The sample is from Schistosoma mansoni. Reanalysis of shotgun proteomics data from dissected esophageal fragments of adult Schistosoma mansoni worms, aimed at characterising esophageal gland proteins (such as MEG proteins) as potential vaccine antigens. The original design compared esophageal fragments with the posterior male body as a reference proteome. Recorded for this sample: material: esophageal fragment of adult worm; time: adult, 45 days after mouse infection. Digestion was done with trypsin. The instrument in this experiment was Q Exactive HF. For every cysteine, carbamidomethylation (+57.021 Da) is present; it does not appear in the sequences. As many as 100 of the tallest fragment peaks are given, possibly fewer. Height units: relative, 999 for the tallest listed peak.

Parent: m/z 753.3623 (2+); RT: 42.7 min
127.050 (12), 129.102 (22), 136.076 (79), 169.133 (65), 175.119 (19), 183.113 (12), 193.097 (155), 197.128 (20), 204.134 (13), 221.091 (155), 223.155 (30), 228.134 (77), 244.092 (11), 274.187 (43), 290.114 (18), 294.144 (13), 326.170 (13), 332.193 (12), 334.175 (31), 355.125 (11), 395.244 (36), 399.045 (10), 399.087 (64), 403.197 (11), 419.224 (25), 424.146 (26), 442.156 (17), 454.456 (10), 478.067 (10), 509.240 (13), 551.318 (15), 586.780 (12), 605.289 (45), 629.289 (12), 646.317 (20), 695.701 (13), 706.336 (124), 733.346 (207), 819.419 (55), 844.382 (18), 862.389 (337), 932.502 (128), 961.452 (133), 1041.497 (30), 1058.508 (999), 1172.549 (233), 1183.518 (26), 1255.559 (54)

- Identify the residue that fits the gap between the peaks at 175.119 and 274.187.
  The separation is 99.068, consistent with valine (V) at residue mass 99.068.

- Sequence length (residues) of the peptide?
  It contains 13 residues.

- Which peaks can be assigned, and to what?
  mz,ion
136.08,Y immonium
169.13,internal PV-CO
175.12,y1
193.10,a2
197.13,internal PV
221.09,b2
228.13,internal LN
244.09,internal NE
274.19,y2
326.17,internal PVE
334.18,b3
586.78,y10^2
629.29,y5-NH3
646.32,y5
733.35,y6
844.38,y7-H2O
862.39,y7
961.45,y8
1058.51,y9
1172.55,y10

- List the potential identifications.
  GYLNPVESNEEVR 99%